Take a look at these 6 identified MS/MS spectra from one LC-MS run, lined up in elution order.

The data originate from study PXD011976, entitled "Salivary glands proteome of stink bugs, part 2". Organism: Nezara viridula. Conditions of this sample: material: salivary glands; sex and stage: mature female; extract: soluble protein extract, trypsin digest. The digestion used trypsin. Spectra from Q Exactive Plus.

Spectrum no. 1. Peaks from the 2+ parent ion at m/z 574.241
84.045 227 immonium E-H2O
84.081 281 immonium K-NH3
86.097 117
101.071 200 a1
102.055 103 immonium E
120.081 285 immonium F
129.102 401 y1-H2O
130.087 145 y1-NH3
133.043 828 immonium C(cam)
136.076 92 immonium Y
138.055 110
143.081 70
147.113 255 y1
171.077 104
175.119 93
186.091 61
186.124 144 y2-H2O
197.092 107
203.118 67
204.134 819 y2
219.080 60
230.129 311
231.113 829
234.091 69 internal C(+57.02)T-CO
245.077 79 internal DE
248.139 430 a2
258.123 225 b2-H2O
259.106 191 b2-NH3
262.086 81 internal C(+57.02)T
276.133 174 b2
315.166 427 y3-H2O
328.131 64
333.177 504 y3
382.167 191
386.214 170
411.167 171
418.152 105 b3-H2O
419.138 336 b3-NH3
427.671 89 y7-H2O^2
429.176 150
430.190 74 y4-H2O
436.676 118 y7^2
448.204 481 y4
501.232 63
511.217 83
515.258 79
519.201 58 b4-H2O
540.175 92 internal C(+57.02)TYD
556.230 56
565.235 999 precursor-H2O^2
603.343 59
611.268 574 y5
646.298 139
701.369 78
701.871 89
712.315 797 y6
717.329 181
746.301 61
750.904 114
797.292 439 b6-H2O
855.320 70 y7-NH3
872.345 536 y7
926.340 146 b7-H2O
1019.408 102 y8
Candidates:
1) QFC(+57.02)TYDEGK [secure, 99%]
Bonds covered: 8 of 8
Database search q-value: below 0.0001
Protein: Peptidase S1 domain-containing protein (NEZAVI_LOCUS10967, A0A9P0HGG3)

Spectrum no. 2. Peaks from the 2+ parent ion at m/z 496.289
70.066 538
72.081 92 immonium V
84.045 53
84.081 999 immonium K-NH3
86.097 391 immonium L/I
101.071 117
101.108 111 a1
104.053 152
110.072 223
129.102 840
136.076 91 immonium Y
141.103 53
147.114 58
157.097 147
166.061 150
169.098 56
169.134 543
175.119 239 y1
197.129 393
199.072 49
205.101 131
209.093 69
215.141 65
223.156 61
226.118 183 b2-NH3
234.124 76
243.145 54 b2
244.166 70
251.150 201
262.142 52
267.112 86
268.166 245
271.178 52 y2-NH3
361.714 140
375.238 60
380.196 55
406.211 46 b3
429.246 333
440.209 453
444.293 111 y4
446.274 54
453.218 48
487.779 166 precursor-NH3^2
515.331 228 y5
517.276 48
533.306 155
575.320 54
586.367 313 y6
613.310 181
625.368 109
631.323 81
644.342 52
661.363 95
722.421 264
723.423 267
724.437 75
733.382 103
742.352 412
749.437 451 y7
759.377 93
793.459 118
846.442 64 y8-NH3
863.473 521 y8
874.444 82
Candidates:
1) KNYAAGVLR [secure, 99%]
Bonds covered: 6 of 8
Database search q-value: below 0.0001
Protein: Uncharacterized protein (NEZAVI_LOCUS13872, A0A9P0MW20)

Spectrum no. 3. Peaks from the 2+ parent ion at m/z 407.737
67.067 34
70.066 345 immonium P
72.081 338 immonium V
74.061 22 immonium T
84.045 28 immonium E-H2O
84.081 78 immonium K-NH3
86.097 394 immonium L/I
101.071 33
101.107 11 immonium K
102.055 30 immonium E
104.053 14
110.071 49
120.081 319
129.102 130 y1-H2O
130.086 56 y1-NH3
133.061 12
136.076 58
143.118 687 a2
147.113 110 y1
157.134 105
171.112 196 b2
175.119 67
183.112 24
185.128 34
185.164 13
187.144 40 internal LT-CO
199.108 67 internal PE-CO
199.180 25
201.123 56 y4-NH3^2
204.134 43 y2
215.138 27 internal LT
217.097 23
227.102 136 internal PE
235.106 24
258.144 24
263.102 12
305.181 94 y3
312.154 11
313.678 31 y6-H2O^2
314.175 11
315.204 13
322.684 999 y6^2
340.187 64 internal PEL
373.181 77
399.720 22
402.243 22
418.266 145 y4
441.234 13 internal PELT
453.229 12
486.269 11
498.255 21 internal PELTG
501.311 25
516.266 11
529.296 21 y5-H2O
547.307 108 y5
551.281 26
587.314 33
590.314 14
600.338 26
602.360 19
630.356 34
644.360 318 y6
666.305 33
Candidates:
1) AVPELTGK [secure, 99%]
Bonds covered: 6 of 7
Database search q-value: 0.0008
Protein: Electron transfer flavoprotein subunit alpha (NEZAVI_LOCUS4184, A0A9P0E9X7)

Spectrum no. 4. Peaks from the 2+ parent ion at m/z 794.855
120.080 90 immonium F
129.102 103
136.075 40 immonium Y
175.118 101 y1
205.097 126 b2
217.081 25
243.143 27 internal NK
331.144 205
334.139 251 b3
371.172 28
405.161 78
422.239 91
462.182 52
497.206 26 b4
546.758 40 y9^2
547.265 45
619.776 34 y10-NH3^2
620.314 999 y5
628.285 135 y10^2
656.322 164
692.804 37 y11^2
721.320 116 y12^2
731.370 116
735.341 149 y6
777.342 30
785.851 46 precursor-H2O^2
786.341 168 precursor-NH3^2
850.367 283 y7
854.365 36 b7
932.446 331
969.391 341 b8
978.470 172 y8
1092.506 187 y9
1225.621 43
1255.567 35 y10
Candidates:
1) FGEYNKDDPNSFR [secure, 99%]
Bonds covered: 9 of 12
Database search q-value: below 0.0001
Protein: Protein transport protein SEC23 (NEZAVI_LOCUS3191, A0A9P0E633)

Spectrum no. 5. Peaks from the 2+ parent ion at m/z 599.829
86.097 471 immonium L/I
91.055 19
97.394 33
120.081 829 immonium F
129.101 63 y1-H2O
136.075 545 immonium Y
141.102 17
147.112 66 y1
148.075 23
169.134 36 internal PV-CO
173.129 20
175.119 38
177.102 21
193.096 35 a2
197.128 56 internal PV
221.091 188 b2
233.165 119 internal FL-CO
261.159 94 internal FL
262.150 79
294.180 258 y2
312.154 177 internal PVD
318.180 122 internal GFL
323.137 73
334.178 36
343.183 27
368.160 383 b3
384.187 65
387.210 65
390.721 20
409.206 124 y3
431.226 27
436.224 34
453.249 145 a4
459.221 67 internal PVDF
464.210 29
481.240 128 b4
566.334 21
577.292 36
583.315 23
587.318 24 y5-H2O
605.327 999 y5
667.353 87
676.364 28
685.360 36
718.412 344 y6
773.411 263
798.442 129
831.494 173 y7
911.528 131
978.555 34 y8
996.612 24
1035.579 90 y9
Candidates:
1) YGFLIPVDFK [secure, 99%]
Bonds covered: 8 of 9
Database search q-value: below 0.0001
Protein: Peptidase M14 domain-containing protein (NEZAVI_LOCUS4212, A0A9P0E9Z7)

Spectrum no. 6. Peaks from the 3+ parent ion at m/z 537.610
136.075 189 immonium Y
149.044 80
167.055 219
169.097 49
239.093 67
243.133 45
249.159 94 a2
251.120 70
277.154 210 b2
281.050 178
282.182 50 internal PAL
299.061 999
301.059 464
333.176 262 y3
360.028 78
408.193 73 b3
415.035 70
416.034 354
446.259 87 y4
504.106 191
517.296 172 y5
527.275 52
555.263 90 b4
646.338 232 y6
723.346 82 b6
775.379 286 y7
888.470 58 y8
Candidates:
1) IYMFPALEEALGEK [secure, 99%]
Bonds covered: 9 of 13
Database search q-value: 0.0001
Protein: Lysine--tRNA ligase (NEZAVI_LOCUS6027, A0A9P0H5M2)